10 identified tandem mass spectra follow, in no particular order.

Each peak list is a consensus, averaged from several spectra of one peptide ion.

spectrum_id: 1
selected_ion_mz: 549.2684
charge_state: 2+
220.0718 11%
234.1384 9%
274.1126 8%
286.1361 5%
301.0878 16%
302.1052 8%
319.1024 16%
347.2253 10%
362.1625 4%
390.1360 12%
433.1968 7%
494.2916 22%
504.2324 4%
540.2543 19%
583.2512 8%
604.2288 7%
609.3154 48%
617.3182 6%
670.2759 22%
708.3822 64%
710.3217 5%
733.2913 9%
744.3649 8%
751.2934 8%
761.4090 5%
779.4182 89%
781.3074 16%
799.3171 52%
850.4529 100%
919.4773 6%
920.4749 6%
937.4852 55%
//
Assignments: 220.07 -> a2 | 234.14 -> y2 | 286.14 -> internal AVD | 301.09 -> b3-H2O | 319.10 -> b3 | 347.23 -> y3 | 362.16 -> internal VDF | 390.14 -> b4 | 433.20 -> internal AVDF | 494.29 -> y4 | 540.25 -> precursor-H2O++ | 604.23 -> b6 | 609.32 -> y5 | 708.38 -> y6 | 733.29 -> b7-H2O | 751.29 -> b7 | 761.41 -> y7-H2O | 779.42 -> y7 | 850.45 -> y8 | 919.48 -> y9-H2O | 920.47 -> y9-H2O isotope | 937.49 -> y9
Leading candidate: C[Carbamidomethyl]SAAVDFLSK
Posterior probability: 99%
Mods: carbamidomethylation on C1
Elemental formula: C47H76N12O16S
Cleavages seen: 8 of 9
Stretches of unproven order: S9-K10

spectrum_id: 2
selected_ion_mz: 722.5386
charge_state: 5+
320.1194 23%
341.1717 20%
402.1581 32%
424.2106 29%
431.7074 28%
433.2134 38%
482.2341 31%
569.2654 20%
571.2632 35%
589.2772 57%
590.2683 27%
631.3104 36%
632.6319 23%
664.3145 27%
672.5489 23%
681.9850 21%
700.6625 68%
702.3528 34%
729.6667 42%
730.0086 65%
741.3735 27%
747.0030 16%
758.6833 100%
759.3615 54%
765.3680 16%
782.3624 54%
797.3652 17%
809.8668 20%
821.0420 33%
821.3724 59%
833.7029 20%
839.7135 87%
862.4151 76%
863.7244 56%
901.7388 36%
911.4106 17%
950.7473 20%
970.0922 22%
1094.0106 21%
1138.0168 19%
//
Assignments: 320.12 -> internal GFD | 341.17 -> internal PVSG | 431.71 -> y7++ | 482.23 -> y8++ | 569.27 -> y10++ | 571.26 -> b6-H2O | 589.28 -> b6 | 632.63 -> y17+++ | 664.31 -> y5 | 700.66 -> y19+++ | 702.35 -> b7 | 729.67 -> y20+++ | 730.01 -> y20+++ isotope | 741.37 -> b8-H2O | 758.68 -> y21+++ | 759.36 -> b8 | 765.37 -> y6 | 782.36 -> y22+++ | 839.71 -> y24+++ | 862.42 -> y7 | 901.74 -> y26+++ | 950.75 -> y27+++ | 1094.01 -> y20++
Leading candidate: ATSLSELGFDAGDASSGFFRPVSGDSSTPTSQHHR
Posterior probability: 90%
Mods: none
Elemental formula: C153H230N46O56
Cleavages seen: 15 of 34
Stretches of unproven order: A1-E6, D10-A11, G12-D13, G17-F18, F19-D25, S31-R35

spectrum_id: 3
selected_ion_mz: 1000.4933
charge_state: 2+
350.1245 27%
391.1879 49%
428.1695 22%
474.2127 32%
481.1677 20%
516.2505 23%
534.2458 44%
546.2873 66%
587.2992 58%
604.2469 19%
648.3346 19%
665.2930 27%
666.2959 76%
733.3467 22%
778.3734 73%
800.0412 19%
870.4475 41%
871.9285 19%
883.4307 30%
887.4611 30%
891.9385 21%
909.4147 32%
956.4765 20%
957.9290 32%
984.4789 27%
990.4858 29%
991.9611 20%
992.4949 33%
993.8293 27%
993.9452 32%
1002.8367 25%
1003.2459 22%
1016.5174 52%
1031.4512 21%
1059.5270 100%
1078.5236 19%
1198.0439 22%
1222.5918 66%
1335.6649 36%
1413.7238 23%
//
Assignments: 350.12 -> internal AYD | 481.17 -> internal AYDM | 516.25 -> b5-H2O | 534.25 -> b5 | 546.29 -> y6 | 665.29 -> b6 | 778.37 -> b7 | 870.45 -> y9-NH3 | 887.46 -> y9 | 956.48 -> y18-NH3++ | 991.96 -> precursor-NH3++ | 1059.53 -> y11 | 1222.59 -> y12 | 1335.66 -> y13
Leading candidate: ALAYDMIYN[Deamidated]GVEIGGGSLR
Posterior probability: 90%
Mods: deamidation on N9
Elemental formula: C88H138N22O29S
Cleavages seen: 6 of 18
Stretches of unproven order: A1-D5, N9-G10, V11-I13, G14-R19

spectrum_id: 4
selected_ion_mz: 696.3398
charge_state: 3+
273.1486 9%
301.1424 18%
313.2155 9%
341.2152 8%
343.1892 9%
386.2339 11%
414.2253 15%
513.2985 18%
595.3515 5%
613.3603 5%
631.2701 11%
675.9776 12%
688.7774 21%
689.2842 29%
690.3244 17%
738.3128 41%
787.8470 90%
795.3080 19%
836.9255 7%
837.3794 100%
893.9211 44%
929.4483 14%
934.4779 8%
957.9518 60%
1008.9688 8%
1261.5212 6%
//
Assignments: 273.15 -> a4 | 301.14 -> b4 | 341.22 -> internal GALV | 343.19 -> internal TGAL | 386.23 -> a5 | 414.23 -> b5 | 513.30 -> b6 | 631.27 -> y10++ | 688.78 -> y11++ | 689.28 -> y11++ isotope | 690.32 -> precursor-H2O+++ | 738.31 -> y12++ | 787.85 -> y13++ | 795.31 -> y7 | 837.38 -> y14++ | 893.92 -> y15++ | 929.45 -> y16++ | 957.95 -> y17++ | 1261.52 -> y10
Leading candidate: ATGALVVVDFYRPSC[Carbamidomethyl]GSC[Carbamidomethyl]K
Posterior probability: 99%
Mods: carbamidomethylation on C15 and carbamidomethylation on C18
Elemental formula: C90H143N25O28S2
Cleavages seen: 9 of 18
Stretches of unproven order: A1-T2, F10-R12, P13-K19

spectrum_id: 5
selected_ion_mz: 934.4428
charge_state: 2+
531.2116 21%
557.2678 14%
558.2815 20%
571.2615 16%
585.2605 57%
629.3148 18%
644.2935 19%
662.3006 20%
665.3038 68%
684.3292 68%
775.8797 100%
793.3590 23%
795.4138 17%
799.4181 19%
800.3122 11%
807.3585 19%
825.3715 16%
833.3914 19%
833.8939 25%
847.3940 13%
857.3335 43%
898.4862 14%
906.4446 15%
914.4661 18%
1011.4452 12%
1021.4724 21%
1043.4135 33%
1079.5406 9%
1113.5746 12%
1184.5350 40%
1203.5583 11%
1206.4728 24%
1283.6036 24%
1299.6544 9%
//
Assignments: 557.27 -> a6 | 585.26 -> b6 | 665.30 -> y5 | 684.33 -> b7 | 775.88 -> y13++ | 793.36 -> y6 | 833.39 -> y14++ | 833.89 -> y14++ isotope | 847.39 -> b8 | 906.44 -> y7 | 1021.47 -> y8 | 1184.54 -> y9 | 1203.56 -> b11 | 1283.60 -> y10
Leading candidate: AMDPGLVYDIQPEEYK
Posterior probability: 99%
Mods: none
Elemental formula: C84H126N18O28S
Cleavages seen: 8 of 15
Stretches of unproven order: A1-M2, P4-L6, P12-K16

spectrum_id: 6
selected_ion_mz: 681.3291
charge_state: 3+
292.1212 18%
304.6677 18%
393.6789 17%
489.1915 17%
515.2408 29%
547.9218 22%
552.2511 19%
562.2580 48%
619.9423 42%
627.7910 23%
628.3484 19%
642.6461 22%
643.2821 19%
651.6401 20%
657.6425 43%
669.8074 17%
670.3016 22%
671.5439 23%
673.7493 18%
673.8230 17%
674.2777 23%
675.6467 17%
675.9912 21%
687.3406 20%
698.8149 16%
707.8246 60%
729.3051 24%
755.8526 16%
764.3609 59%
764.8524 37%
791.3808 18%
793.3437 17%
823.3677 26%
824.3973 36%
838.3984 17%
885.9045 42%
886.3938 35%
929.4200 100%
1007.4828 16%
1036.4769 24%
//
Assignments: 292.12 -> internal YQ | 515.24 -> b5 | 562.26 -> y9++ | 619.94 -> y15+++ | 657.64 -> y16+++ | 669.81 -> b12-NH3++ | 670.30 -> b12-NH3++ isotope | 675.65 -> precursor-NH3+++ | 675.99 -> precursor-NH3+++ isotope | 687.34 -> y5 | 698.81 -> y11-H2O++ | 707.82 -> y11++ | 755.85 -> y12-NH3++ | 764.36 -> y12++ | 764.85 -> y12++ isotope | 791.38 -> b7 | 824.40 -> y6 | 885.90 -> y14++ | 886.39 -> y14++ isotope | 929.42 -> y15++ | 1036.48 -> y8
Leading candidate: ALSDQLYQSPDHHEFVR
Posterior probability: 99%
Mods: none
Elemental formula: C90H132N26O29
Cleavages seen: 10 of 16
Stretches of unproven order: D4-Q5, P10-D11, H13-R17

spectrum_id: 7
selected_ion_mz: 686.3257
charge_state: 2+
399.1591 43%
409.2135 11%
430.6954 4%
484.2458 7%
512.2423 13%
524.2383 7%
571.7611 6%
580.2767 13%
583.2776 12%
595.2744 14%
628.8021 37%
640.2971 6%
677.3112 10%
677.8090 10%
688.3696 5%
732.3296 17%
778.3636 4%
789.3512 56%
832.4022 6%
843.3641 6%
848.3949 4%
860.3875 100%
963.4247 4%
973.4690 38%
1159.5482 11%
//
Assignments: 399.16 -> b3 | 409.21 -> y3 | 430.70 -> y8++ | 484.25 -> a4 | 512.24 -> b4 | 524.24 -> y4 | 571.76 -> y10-NH3++ | 580.28 -> y10++ | 583.28 -> b5 | 595.27 -> y5 | 628.80 -> y11++ | 640.30 -> b6 | 677.31 -> precursor-H2O++ | 677.81 -> precursor-H2O++ isotope | 732.33 -> y6 | 789.35 -> y7 | 843.36 -> y8-NH3 | 848.39 -> b8 | 860.39 -> y8 | 963.42 -> b9 | 973.47 -> y9 | 1159.55 -> y10
Leading candidate: DPWIAGHADFSR
Posterior probability: 99%
Mods: none
Elemental formula: C62H86N18O18
Cleavages seen: 9 of 11
Stretches of unproven order: F10-R12

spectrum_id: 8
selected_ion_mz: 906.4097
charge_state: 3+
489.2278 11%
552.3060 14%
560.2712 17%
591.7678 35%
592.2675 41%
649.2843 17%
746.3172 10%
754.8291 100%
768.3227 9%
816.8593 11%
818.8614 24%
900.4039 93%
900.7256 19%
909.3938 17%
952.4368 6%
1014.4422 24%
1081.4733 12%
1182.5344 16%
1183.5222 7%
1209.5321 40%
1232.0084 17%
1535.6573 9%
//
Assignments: 489.23 -> y4 | 552.31 -> b6 | 560.27 -> y5 | 591.77 -> y11++ | 592.27 -> y11++ isotope | 649.28 -> y12++ | 746.32 -> y14-NH3++ | 754.83 -> y14++ | 818.86 -> y15++ | 900.40 -> y8 | 900.73 -> precursor-NH3+++ | 952.44 -> b10 | 1014.44 -> y9 | 1081.47 -> b11 | 1182.53 -> y11 | 1183.52 -> y11 isotope | 1209.53 -> b12 | 1535.66 -> b15
Leading candidate: AALPAQNDGNEQPNDPANPDQAAENR
Posterior probability: 90%
Mods: none
Elemental formula: C109H169N37O45
Cleavages seen: 10 of 25
Stretches of unproven order: A1-Q6, N7-N10, P13-N14, P16-A17, P19-Q21, A23-R26

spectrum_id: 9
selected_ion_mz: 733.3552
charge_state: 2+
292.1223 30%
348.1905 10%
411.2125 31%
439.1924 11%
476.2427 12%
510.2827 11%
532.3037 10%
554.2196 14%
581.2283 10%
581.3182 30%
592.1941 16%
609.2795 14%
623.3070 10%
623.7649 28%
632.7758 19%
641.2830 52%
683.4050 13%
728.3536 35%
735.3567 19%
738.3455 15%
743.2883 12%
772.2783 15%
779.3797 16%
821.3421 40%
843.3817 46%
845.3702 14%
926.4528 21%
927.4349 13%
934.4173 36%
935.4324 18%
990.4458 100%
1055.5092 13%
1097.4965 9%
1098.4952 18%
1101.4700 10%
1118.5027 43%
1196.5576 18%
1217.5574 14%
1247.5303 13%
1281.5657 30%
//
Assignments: 292.12 -> internal YQ | 348.19 -> b3 | 411.21 -> y3 | 439.19 -> internal YQF | 476.24 -> b4 | 510.28 -> y4 | 554.22 -> internal YQFD | 581.32 -> y5 | 609.28 -> y10-CH4SO++ | 623.31 -> b5 | 632.78 -> y10-NH3++ | 641.28 -> y10++ | 728.35 -> y6 | 738.35 -> b6 | 779.38 -> y7-CH4SO | 843.38 -> y7 | 926.45 -> y8-CH4SO | 990.45 -> y8 | 1101.47 -> y9-NH3 | 1118.50 -> y9 | 1217.56 -> y10-CH4SO | 1281.57 -> y10
Leading candidate: AIYQFDM[Oxidation]AVYTK
Posterior probability: 99%
Mods: oxidation on M7
Elemental formula: C68H100N14O20S
Cleavages seen: 8 of 11
Stretches of unproven order: A1-I2, Y10-K12

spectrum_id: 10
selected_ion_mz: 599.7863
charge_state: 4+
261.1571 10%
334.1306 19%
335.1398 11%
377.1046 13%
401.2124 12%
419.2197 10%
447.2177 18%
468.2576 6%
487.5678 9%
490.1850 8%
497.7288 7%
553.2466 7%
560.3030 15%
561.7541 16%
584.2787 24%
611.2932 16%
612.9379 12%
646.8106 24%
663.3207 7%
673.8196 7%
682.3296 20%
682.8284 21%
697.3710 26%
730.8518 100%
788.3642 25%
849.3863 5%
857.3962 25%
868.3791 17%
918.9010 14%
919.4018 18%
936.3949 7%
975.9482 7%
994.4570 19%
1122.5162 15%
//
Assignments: 261.16 -> internal FL | 334.13 -> b3 | 377.10 -> internal TC[Carbamidomethyl]D | 419.22 -> a4 | 447.22 -> b4 | 487.57 -> y13+++ | 490.19 -> internal LTC[Carbamidomethyl]D | 497.73 -> y8++ | 553.25 -> y9-NH3++ | 560.30 -> b5 | 561.75 -> y9++ | 584.28 -> y5 | 611.29 -> y10++ | 612.94 -> y16+++ | 646.81 -> y11++ | 673.82 -> y12-NH3++ | 682.33 -> y12++ | 682.83 -> y12++ isotope | 697.37 -> y6 | 730.85 -> y13++ | 788.36 -> y14++ | 857.40 -> y7 | 868.38 -> y15++ | 918.90 -> y16++ | 919.40 -> y16++ isotope | 936.39 -> b8 | 994.46 -> y8 | 1122.52 -> y9
Leading candidate: ADFLLTC[Carbamidomethyl]DPAAVQHC[Carbamidomethyl]LASNHR
Posterior probability: 99%
Mods: carbamidomethylation on C7 and carbamidomethylation on C15
Elemental formula: C101H158N32O32S2
Cleavages seen: 14 of 20
Stretches of unproven order: A1-F3, A17-R21

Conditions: The sample under study is from Zea mays. The data were collected using CID fragmentation.